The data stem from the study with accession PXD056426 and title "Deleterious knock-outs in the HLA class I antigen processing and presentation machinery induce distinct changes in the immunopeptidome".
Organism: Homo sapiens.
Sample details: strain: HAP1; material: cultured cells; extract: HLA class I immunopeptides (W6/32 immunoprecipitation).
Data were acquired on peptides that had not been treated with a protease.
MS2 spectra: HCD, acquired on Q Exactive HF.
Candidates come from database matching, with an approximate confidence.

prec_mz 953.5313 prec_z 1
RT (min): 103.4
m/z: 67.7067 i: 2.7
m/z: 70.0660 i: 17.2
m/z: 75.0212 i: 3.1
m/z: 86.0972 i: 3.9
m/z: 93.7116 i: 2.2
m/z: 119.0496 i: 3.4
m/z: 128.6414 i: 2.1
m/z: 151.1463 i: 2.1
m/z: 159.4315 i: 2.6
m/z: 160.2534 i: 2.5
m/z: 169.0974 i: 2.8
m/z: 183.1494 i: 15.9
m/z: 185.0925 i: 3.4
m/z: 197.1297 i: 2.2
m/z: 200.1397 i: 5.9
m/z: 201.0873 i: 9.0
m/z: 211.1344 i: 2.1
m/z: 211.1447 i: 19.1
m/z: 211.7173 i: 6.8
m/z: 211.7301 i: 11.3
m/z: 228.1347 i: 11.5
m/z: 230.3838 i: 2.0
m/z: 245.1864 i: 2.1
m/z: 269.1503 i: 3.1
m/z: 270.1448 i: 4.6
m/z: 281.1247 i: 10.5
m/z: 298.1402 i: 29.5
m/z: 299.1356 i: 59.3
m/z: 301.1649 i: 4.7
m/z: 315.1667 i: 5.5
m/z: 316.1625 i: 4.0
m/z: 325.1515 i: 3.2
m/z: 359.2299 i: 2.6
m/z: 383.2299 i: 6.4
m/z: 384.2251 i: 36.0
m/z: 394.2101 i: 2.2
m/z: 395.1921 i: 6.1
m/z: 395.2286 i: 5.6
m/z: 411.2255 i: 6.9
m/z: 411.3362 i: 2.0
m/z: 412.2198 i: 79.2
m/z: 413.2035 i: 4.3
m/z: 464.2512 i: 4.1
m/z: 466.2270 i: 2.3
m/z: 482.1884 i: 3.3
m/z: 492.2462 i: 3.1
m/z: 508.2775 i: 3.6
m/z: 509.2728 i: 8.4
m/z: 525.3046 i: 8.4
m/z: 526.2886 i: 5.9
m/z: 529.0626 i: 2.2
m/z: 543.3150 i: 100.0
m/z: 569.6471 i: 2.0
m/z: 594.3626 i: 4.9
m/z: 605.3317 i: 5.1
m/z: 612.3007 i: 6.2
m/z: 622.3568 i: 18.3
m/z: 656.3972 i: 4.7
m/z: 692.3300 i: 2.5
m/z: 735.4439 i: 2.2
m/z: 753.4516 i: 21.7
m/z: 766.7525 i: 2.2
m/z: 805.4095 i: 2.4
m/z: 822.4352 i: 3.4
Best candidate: AEPLPSNIL
Confidence in the match: confident, 99%
Monoisotopic mass: 952.5229 Da
Intensity explained: 67%
Backbone bonds with an ion: 7 of 8
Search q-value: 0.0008
Ion assignments:
m/z: 67.7067 i: 2.7 id: none
m/z: 70.0660 i: 17.2 id: P immonium
m/z: 75.0212 i: 3.1 id: none
m/z: 86.0972 i: 3.9 id: L/I immonium
m/z: 93.7116 i: 2.2 id: none
m/z: 119.0496 i: 3.4 id: none
m/z: 128.6414 i: 2.1 id: none
m/z: 151.1463 i: 2.1 id: none
m/z: 159.4315 i: 2.6 id: none
m/z: 160.2534 i: 2.5 id: none
m/z: 169.0974 i: 2.8 id: none
m/z: 183.1494 i: 15.9 id: none
m/z: 185.0925 i: 3.4 id: none
m/z: 197.1297 i: 2.2 id: none
m/z: 200.1397 i: 5.9 id: none
m/z: 201.0873 i: 9.0 id: b(2)+
m/z: 211.1344 i: 2.1 id: none
m/z: 211.1447 i: 19.1 id: none
m/z: 211.7173 i: 6.8 id: none
m/z: 211.7301 i: 11.3 id: none
m/z: 228.1347 i: 11.5 id: none
m/z: 230.3838 i: 2.0 id: none
m/z: 245.1864 i: 2.1 id: y(2)+
m/z: 269.1503 i: 3.1 id: none
m/z: 270.1448 i: 4.6 id: a(3)+
m/z: 281.1247 i: 10.5 id: internal PSN-H2O
m/z: 298.1402 i: 29.5 id: b(3)+
m/z: 299.1356 i: 59.3 id: internal PSN
m/z: 301.1649 i: 4.7 id: none
m/z: 315.1667 i: 5.5 id: internal SNI
m/z: 316.1625 i: 4.0 id: none
m/z: 325.1515 i: 3.2 id: none
m/z: 359.2299 i: 2.6 id: y(3)+
m/z: 383.2299 i: 6.4 id: a(4)+
m/z: 384.2251 i: 36.0 id: none
m/z: 394.2101 i: 2.2 id: none
m/z: 395.1921 i: 6.1 id: none
m/z: 395.2286 i: 5.6 id: internal PLPS
m/z: 411.2255 i: 6.9 id: b(4)+
m/z: 411.3362 i: 2.0 id: none
m/z: 412.2198 i: 79.2 id: internal LPSN
m/z: 413.2035 i: 4.3 id: none
m/z: 464.2512 i: 4.1 id: none
m/z: 466.2270 i: 2.3 id: none
m/z: 482.1884 i: 3.3 id: none
m/z: 492.2462 i: 3.1 id: none
m/z: 508.2775 i: 3.6 id: b(5)+
m/z: 509.2728 i: 8.4 id: internal PLPSN
m/z: 525.3046 i: 8.4 id: y(5)-H2O+
m/z: 526.2886 i: 5.9 id: y(5)-NH3+
m/z: 529.0626 i: 2.2 id: none
m/z: 543.3150 i: 100.0 id: y(5)+
m/z: 569.6471 i: 2.0 id: none
m/z: 594.3626 i: 4.9 id: none
m/z: 605.3317 i: 5.1 id: none
m/z: 612.3007 i: 6.2 id: none
m/z: 622.3568 i: 18.3 id: internal PLPSNI
m/z: 656.3972 i: 4.7 id: y(6)+
m/z: 692.3300 i: 2.5 id: b(7)-NH3+
m/z: 735.4439 i: 2.2 id: y(7)-H2O+
m/z: 753.4516 i: 21.7 id: y(7)+
m/z: 766.7525 i: 2.2 id: none
m/z: 805.4095 i: 2.4 id: b(8)-NH3+
m/z: 822.4352 i: 3.4 id: b(8)+